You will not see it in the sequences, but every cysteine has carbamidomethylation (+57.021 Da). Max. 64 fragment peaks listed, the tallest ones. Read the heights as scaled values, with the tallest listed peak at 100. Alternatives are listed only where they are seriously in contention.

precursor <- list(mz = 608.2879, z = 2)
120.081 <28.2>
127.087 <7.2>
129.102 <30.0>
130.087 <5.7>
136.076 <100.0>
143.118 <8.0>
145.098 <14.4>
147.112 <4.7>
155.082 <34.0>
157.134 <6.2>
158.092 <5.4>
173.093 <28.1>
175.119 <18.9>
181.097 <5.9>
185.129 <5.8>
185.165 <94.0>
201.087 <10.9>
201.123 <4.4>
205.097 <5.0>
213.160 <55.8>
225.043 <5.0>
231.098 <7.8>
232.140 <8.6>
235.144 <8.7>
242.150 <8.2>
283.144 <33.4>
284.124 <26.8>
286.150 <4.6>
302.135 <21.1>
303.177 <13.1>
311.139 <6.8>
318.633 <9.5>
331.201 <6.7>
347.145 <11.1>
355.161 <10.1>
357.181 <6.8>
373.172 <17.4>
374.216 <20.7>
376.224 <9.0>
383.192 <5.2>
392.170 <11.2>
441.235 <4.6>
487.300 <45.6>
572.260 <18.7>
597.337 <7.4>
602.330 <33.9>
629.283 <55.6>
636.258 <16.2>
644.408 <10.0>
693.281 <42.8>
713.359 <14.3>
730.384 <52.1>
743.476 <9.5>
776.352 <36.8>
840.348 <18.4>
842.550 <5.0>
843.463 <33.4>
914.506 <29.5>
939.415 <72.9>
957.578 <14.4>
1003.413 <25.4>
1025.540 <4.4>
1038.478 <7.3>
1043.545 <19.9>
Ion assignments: imm. F at 120.081, imm. Y at 136.076, y1-NH3 at 158.092, y1 at 175.119, a2 at 185.165, b2 at 213.160, y5++ at 318.633, y6++ at 347.145, b3 at 376.224, y3 at 392.170, y5-CH4SO at 572.260, y6-CH4SO at 629.283, y5 at 636.258, y6 at 693.281, y7-CH4SO at 776.352, y7 at 840.348, y8-CH4SO at 939.415, y8 at 1003.413, y9-CH4SO at 1038.478
Sequence: IVYFGPM(+15.99)GCR
Probability correct: 0.99
Other possibilities: nothing close
Modifications: oxidation on M7
Formula: C54H82N14O14S2
Mass error: +3.0 ppm
Cleavages seen: 6 of 9
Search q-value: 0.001

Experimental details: The sample: organism: Clostridium kluyveri-dominated enrichment culture; material: cell pellet; medium: mineral medium. Digestion enzyme: trypsin. Fragmentation by HCD; spectra measured on Q Exactive.